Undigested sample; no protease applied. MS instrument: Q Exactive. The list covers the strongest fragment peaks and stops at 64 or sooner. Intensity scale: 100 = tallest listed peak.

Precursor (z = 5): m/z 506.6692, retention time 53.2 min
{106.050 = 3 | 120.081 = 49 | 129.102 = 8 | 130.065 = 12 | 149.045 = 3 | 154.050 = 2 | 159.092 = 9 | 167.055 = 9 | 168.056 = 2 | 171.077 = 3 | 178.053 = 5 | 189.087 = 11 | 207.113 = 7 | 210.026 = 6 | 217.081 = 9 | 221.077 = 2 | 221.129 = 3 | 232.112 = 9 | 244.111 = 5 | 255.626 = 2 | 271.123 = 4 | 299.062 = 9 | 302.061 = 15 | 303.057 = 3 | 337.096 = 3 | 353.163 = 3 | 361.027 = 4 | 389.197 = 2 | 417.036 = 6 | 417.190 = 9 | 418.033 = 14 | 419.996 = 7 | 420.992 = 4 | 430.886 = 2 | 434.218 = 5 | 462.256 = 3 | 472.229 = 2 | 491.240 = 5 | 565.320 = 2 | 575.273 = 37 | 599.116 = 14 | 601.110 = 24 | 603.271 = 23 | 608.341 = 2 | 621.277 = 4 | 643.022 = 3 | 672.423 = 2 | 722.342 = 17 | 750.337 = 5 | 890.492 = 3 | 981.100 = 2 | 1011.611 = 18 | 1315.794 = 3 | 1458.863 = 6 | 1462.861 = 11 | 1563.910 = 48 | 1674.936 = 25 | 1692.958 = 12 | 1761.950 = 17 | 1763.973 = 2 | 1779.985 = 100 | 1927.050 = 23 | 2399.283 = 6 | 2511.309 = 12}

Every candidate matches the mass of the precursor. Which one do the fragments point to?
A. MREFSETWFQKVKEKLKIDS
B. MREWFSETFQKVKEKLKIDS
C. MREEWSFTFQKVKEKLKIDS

Choice B (MREWFSETFQKVKEKLKIDS). Matched fragment ions of the b and y series: 6 for A, 14 for B and 7 for C.

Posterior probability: 99%
Fragment matches: 106.050 (y1), 120.081 (immonium F), 159.092 (immonium W), 189.087 (SE-CO internal), 217.081 (SE internal), 221.077 (y2), 271.123 (b2-NH3), 389.197 (a3), 417.190 (b3), 462.256 (y4), 472.229 (REW internal), 575.273 (a4), 603.271 (b4), 643.022 (y16+++), 722.342 (a5), 750.337 (b5), 890.492 (y15++), 1315.794 (y11), 1462.861 (y12), 1563.910 (y13), 1674.936 (y14-H2O), 1692.958 (y14), 1779.985 (y15), 1927.050 (y16)